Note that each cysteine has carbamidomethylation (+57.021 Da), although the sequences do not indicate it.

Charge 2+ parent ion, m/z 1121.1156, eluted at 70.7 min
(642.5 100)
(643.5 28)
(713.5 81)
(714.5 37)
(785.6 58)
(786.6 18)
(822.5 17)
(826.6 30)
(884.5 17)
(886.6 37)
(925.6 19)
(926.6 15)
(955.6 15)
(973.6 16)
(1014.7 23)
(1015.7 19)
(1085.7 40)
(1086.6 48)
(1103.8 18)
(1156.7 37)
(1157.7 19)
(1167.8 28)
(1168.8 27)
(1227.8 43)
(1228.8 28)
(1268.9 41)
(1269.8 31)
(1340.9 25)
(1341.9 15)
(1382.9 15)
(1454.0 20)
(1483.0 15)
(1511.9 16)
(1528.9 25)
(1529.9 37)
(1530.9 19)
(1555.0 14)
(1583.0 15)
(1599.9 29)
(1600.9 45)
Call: AM[Oxidation]LQDIATLTGGQVIAPEVGLK, probability 0.90
Monoisotopic mass: 2240.2086 Da
Error: +3.6 ppm
Explained intensity: 47%
Backbone bonds with an ion: 8 of 21
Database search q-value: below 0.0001
Precursor neutral mass: 2240.217 Da
Ion assignments: 642.5: y6, 713.5: y7, 826.6: y8, 925.6: y9, 1167.8: y12, 1268.9: y13, 1483.0: y15, 1085.7: y21 2+, 973.6: b9, 1528.9: b15, 1599.9: b16, 955.6: b9-H2O, 1511.9: b15-NH3, 643.5: y6 isotope, 714.5: y7 isotope, 1269.8: y13 isotope

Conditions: Sample from Cutibacterium granulosum DSM 20700. Proteins were subjected to digestion with trypsin. The peptide ions were fragmented by CID; the mass spectrometer was Orbitrap Fusion Lumos. The fragment scans are low resolution (about ±0.5 m/z).